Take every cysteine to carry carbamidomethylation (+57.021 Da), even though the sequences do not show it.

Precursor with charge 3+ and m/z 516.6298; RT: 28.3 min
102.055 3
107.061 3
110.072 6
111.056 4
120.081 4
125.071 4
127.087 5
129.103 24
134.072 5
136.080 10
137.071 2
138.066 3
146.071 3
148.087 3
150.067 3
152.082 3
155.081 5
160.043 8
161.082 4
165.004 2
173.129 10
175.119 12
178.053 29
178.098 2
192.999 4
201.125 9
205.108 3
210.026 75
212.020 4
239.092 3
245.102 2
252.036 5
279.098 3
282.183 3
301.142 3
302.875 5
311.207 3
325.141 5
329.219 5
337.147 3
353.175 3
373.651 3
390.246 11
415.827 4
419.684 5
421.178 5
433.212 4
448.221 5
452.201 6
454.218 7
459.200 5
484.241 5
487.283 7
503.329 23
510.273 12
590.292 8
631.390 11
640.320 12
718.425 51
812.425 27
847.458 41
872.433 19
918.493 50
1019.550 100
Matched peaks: 175.12 [y1 +R]; 390.25 [y3 +SK]; 503.33 [y4 +L]; 631.39 [y5 +Q]; 718.43 [y6 +S]; 847.46 [y7 +E]; 918.49 [y8 +A]; 1019.55 [y9 +T]; 510.27 [y9 2+]; 329.22 [b3 +TKV]; 311.21 [b3-H2O]; 173.13 [int(VT-CO)]; 201.13 [int(VT)]; 102.06 [E immonium]
Likeliest peptide: TKVTVTAESQLSKR
Confidence in the match: 0.99
Mods: none
Calculated monoisotopic mass: 1546.8679 Da
Source protein: Large ribosomal subunit protein eL22 (CHLRE_07g357850v5, A8JI94)
Position in protein: 67-80
Organism: Chlamydomonas reinhardtii
Residues whose order the peaks leave open: T1-V3, T4-V5, S12-K13

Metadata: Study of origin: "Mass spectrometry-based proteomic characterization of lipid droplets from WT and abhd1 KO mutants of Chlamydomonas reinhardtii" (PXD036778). Species: Chlamydomonas reinhardtii. Experimental condition: material: isolated lipid droplets; treatment: nitrogen starvation; genotype: wild type. The protease here was trypsin. Instrument = Q Exactive HF.